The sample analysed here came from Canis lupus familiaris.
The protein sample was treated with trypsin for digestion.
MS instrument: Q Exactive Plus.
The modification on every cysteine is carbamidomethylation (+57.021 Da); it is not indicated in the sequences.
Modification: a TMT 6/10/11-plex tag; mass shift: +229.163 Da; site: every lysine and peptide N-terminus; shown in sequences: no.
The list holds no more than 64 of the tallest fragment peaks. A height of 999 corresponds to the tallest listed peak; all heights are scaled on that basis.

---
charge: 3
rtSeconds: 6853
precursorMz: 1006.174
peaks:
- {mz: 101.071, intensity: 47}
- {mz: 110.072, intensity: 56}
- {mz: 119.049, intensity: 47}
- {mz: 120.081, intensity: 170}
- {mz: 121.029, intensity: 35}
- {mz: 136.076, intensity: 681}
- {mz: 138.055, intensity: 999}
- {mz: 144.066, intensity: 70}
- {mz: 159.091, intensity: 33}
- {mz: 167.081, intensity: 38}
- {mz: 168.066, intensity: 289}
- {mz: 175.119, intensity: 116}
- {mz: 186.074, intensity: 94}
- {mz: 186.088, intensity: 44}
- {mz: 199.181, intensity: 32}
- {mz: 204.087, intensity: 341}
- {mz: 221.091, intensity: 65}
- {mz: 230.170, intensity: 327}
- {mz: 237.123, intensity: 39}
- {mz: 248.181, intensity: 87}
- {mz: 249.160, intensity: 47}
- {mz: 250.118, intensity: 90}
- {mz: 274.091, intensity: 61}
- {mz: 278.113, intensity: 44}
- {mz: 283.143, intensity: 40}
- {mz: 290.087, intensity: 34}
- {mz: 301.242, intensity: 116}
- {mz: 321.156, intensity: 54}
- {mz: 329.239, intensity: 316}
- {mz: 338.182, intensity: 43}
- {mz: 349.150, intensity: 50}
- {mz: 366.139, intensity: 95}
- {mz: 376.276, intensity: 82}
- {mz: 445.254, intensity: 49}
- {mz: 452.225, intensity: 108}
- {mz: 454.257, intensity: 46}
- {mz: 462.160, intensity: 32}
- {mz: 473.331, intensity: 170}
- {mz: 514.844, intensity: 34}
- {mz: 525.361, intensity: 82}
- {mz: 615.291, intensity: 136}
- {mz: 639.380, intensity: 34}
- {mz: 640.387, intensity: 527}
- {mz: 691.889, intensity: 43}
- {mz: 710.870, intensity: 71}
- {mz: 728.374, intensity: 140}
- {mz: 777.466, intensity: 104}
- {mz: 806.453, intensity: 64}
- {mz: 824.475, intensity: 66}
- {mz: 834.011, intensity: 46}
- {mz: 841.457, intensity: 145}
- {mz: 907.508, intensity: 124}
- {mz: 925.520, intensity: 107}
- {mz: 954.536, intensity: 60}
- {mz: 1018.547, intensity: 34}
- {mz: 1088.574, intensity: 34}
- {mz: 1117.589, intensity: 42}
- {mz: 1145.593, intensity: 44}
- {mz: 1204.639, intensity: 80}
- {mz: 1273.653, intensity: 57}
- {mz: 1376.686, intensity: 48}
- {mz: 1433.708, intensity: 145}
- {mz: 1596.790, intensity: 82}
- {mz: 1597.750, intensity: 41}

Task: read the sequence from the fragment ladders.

Precursor at m/z 1006.174 and 3+, hence neutral mass 3015.500 Da.

Starting from water plus a proton (19.018), the y series reads from the C-terminus:
y1 175.119: +156.101 = R
y2 338.182: +163.063 = Y
y3 452.225: +114.043 = N
y4 615.291: +163.066 = Y
y5 728.374: +113.083 = L/I
y6 841.457: +113.083 = L/I
y7 954.536: +113.079 = L/I
y9 1204.639: +250.103 = tentatively S + Y, order unknown
y11 1376.686: +172.047 = tentatively D + G, order unknown
y12 1433.708: +57.022 = G
y13 1596.790: +163.082 = Y
How far from the last y ion to MH+? 1419.72 = a gap, not read here

b series, reading in from the N-terminus, initial value a proton (1.007):
b1 329.239: +328.232 = V with the terminal +229.16
b3 525.361: +196.122 = tentatively P + V, order unknown
b4 640.387: +115.026 = D
b6 824.475: +184.088 = tentatively P + S, order unknown
b7 925.520: +101.045 = T
b8 1088.574: +163.054 = Y
b9 1145.593: +57.019 = G
b10 1273.653: +128.060 = Q

b 1273.653 plus y 1596.790 differs from the neutral mass plus two protons by 147.07 = F

Partial sequence: V[196.122 Da]D[184.088 Da]TYGQFYG[172.047 Da][250.103 Da]LLLYNYR. Mass does not tell L from I, so L stands for either.

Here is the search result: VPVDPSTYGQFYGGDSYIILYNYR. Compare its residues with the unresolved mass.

PV weighs 196.121, for the gap of 196.122.
PS weighs 184.085, for the gap of 184.088.
GD weighs 172.048, for the gap of 172.047.
SY weighs 250.095, for the gap of 250.103.
Calculated mass 3015.486 Da; observed 3015.500 Da.

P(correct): 99%
Identified fragments: 175.119 = y1 | 338.182 = y2 | 452.225 = y3 | 615.291 = y4 | 728.374 = y5 | 841.457 = y6 | 954.536 = y7 | 1204.639 = y9 | 1376.686 = y11 | 1433.708 = y12 | 1596.790 = y13 | 329.239 = b1 | 525.361 = b3 | 640.387 = b4 | 824.475 = b6 | 925.520 = b7 | 1088.574 = b8 | 1145.593 = b9 | 1273.653 = b10 | 321.156 = y2-NH3 | 806.453 = b6-H2O | 907.508 = b7-H2O | 301.242 = a1 | 186.088 = int(GQ) | 221.091 = int(YG) | 250.118 = int(YN-CO) | 278.113 = int(YN) | 349.150 = int(YGQ) | 101.071 = imm Q | 120.081 = imm F | 136.076 = imm Y | 230.170 = intact tag